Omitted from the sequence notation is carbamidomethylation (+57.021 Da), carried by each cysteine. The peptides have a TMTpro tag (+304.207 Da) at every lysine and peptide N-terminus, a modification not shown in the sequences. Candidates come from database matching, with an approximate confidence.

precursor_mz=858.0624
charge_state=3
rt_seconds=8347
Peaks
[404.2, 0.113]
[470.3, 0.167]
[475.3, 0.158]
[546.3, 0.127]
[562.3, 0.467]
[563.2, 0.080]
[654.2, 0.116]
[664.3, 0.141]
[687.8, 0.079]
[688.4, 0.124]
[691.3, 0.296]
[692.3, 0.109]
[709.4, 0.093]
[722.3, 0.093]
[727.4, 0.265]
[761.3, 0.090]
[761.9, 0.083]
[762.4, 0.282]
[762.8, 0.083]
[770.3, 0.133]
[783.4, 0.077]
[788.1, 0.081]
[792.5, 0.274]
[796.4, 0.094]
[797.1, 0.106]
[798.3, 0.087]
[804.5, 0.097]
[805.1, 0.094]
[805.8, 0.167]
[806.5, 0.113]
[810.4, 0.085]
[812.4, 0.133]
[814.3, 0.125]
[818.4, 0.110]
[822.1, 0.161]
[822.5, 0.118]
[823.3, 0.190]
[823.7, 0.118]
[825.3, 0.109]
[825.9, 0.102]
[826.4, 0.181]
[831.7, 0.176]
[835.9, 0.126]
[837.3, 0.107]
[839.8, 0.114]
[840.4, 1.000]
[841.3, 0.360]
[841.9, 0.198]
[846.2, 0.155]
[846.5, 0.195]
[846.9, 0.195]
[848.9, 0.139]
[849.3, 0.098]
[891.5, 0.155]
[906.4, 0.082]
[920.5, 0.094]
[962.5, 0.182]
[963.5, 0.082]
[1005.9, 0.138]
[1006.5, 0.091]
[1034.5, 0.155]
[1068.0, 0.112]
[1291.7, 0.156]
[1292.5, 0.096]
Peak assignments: y3+ +QTR 404.2, y4+ +A 475.3, y5+ +S 562.3, y6+ +E 691.3, y7+ +A 762.4, y8+ +E 891.5, y9+ +A 962.5, b5+ 792.5, b7+ +AG 920.5, b8+ +N 1034.5, b11+ +GAE 1291.7, b14++ +TM[+15.9949]A 805.8, b18++ 1005.9, b12-H2O++ 687.8, b13++ or y15++ 770.3, y5+ M+1 563.2, y6+ M+1 692.3, y9+ M+1 963.5, b11+ M+1 1292.5
Plausible peptides:
* SEAAEAGNGAETM[+15.9949]AAEAESAQTR, probability 99%
PTMs: oxidation on M13; Formula: C95[13C]7H167N29[15N]2O44S; Calculated mass: 2571.1679 Da; Bond coverage: 11 of 22; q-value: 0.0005; Protein's organism: Homo sapiens; Order not shown by the fragments: S1-E5, A6-G7, G9-E11, T12-A14, Q21-R23

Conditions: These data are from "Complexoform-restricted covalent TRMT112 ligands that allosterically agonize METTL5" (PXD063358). Derived from Homo sapiens. Sample conditions: strain: Ramos; material: cells; extract: streptavidin enrichment of probe-labelled proteins (protein-directed ABPP); method: TMT multiplex, MS3, Orbitrap; multiplexed conditions: DMSO or competitors FWG-1A, FWG-1B, FWG-2A, FWG-2B (50 µM, 3 h) followed by alkyne probes FWG-3A, FWG-3B, FWG-4A, FWG-4B (10 µM, 1 h); fraction: 02. Protease used: trypsin. How were the ions fragmented? By CID. MS2 resolution: low (0.5 m/z tolerance).